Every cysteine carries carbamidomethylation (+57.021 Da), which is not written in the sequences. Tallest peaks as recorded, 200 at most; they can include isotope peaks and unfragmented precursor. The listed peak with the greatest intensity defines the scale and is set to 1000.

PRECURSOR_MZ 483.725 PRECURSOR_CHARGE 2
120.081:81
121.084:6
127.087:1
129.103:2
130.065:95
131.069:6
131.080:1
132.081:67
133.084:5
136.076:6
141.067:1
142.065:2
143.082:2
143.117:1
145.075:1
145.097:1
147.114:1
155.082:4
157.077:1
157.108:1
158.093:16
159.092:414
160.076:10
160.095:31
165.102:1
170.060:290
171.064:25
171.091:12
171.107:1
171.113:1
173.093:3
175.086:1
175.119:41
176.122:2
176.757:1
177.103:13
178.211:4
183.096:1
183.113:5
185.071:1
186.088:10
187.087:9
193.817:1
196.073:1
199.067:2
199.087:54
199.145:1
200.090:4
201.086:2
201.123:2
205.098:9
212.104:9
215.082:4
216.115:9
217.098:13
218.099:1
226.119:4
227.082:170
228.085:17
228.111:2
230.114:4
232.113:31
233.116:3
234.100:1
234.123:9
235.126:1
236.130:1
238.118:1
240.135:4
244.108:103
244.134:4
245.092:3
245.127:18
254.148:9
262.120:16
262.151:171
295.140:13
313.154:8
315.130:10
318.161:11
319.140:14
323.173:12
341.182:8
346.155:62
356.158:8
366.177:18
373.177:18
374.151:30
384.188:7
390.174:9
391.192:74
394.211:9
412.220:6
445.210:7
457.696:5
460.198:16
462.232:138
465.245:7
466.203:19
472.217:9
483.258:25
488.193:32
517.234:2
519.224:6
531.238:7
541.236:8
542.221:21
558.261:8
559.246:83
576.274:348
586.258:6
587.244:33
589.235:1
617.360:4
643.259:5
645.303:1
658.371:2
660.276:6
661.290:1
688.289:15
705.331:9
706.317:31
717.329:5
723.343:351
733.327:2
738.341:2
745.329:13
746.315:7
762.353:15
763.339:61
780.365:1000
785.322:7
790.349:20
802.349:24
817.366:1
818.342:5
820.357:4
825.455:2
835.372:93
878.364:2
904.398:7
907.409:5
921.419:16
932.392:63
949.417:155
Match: WGFNAESR (0.99)
Calculated monoisotopic mass: 965.4355 Da
Share of listed intensity explained: 64%
Cleavages seen: 7 of 7
Source protein: Hemolin (LOC113507179, A0A7E5WY89)
Residues: 1755-1762
Organism: Trichoplusia ni
Measured neutral mass: 965.435 Da
Order not shown by the fragments: none
Explained peaks: 120.081 is immonium F | 121.084 is immonium F M+1 | 157.108 is y1-H2O+ | 158.093 is y1-NH3+ | 159.092 is immonium W | 160.095 is immonium W M+1 | 173.093 is int. AE-CO | 175.119 is y1+ | 176.122 is y1+ M+1 | 177.103 is int. GF-CO | 186.088 is int. NA | 201.086 is int. AE | 205.098 is int. GF | 216.115 is a2+ | 234.123 is int. FN-CO | 235.126 is int. FN-CO M+1 | 244.108 is b2+ | 245.127 is y2-NH3+ | 262.120 is int. FN | 262.151 is y2+ | 315.130 is int. NAE | 319.140 is int. GFN | 391.192 is y3+ | 445.210 is y4-NH3+ | 462.232 is y4+ | 488.193 is b4-NH3+ | 558.261 is y5-H2O+ | 559.246 is y5-NH3+ | 576.274 is y5+ | 705.331 is y6-H2O+ | 706.317 is y6-NH3+ | 723.343 is y6+ | 762.353 is y7-H2O+ | 763.339 is y7-NH3+ | 780.365 is y7+

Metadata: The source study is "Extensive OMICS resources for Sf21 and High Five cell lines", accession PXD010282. The study's record names Spodoptera frugiperda and Trichoplusia ni. Conditions of this sample: strain: High Five; material: cells; extract: tryptic peptides, high pH reversed-phase prefractionated; method: MaxQuant Andromeda peak list, HCD FTMS. Proteolytic enzyme: trypsin. Charge deconvolution was applied to those fragments whose charge was readable.